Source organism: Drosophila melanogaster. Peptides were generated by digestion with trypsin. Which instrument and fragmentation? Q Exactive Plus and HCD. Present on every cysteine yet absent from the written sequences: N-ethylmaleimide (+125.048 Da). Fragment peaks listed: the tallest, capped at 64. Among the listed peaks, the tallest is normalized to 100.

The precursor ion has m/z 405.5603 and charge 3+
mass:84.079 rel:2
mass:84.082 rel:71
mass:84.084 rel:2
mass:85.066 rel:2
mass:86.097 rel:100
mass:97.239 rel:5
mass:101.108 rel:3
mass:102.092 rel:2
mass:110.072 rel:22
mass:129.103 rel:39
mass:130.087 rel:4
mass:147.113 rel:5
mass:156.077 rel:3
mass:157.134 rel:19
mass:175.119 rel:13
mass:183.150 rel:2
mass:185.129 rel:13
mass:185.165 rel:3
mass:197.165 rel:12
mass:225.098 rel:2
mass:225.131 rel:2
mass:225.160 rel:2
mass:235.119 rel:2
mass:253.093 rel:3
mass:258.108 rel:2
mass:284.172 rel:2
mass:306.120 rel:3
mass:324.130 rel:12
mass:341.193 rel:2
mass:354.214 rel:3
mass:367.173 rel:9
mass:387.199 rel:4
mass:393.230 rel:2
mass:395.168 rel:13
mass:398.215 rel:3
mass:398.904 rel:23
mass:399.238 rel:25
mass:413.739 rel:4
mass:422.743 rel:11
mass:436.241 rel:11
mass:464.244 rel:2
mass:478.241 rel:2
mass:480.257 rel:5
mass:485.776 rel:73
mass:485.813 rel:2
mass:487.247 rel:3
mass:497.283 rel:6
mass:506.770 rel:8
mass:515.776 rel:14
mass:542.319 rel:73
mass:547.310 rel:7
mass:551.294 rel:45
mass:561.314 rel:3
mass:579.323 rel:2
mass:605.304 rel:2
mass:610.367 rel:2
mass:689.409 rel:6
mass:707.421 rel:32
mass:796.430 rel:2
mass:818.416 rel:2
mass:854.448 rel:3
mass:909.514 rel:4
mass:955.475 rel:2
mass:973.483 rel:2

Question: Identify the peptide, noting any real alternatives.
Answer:
1. IAADHPLVGGHK (99%)

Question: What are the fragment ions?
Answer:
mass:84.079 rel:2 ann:n/a
mass:84.082 rel:71 ann:Imm-K-NH3
mass:84.084 rel:2 ann:n/a
mass:85.066 rel:2 ann:n/a
mass:86.097 rel:100 ann:Imm-L/I
mass:97.239 rel:5 ann:n/a
mass:101.108 rel:3 ann:Imm-K
mass:102.092 rel:2 ann:n/a
mass:110.072 rel:22 ann:Imm-H
mass:129.103 rel:39 ann:y1-H2O
mass:130.087 rel:4 ann:y1-NH3
mass:147.113 rel:5 ann:y1
mass:156.077 rel:3 ann:n/a
mass:157.134 rel:19 ann:a2
mass:175.119 rel:13 ann:n/a
mass:183.150 rel:2 ann:n/a
mass:185.129 rel:13 ann:b2
mass:185.165 rel:3 ann:n/a
mass:197.165 rel:12 ann:n/a
mass:225.098 rel:2 ann:n/a
mass:225.131 rel:2 ann:n/a
mass:225.160 rel:2 ann:n/a
mass:235.119 rel:2 ann:n/a
mass:253.093 rel:3 ann:n/a
mass:258.108 rel:2 ann:int. AAD
mass:284.172 rel:2 ann:y2
mass:306.120 rel:3 ann:n/a
mass:324.130 rel:12 ann:int. ADH
mass:341.193 rel:2 ann:y3
mass:354.214 rel:3 ann:y7 2+
mass:367.173 rel:9 ann:n/a
mass:387.199 rel:4 ann:n/a
mass:393.230 rel:2 ann:n/a
mass:395.168 rel:13 ann:int. AADH
mass:398.215 rel:3 ann:y4
mass:398.904 rel:23 ann:n/a
mass:399.238 rel:25 ann:n/a
mass:413.739 rel:4 ann:n/a
mass:422.743 rel:11 ann:y8 2+
mass:436.241 rel:11 ann:n/a
mass:464.244 rel:2 ann:n/a
mass:478.241 rel:2 ann:n/a
mass:480.257 rel:5 ann:y9 2+
mass:485.776 rel:73 ann:n/a
mass:485.813 rel:2 ann:n/a
mass:487.247 rel:3 ann:n/a
mass:497.283 rel:6 ann:y5
mass:506.770 rel:8 ann:y10-H2O 2+
mass:515.776 rel:14 ann:y10 2+
mass:542.319 rel:73 ann:n/a
mass:547.310 rel:7 ann:n/a
mass:551.294 rel:45 ann:y11 2+
mass:561.314 rel:3 ann:int. PLVGGH
mass:579.323 rel:2 ann:n/a
mass:605.304 rel:2 ann:b6
mass:610.367 rel:2 ann:y6
mass:689.409 rel:6 ann:n/a
mass:707.421 rel:32 ann:y7
mass:796.430 rel:2 ann:n/a
mass:818.416 rel:2 ann:n/a
mass:854.448 rel:3 ann:n/a
mass:909.514 rel:4 ann:n/a
mass:955.475 rel:2 ann:n/a
mass:973.483 rel:2 ann:n/a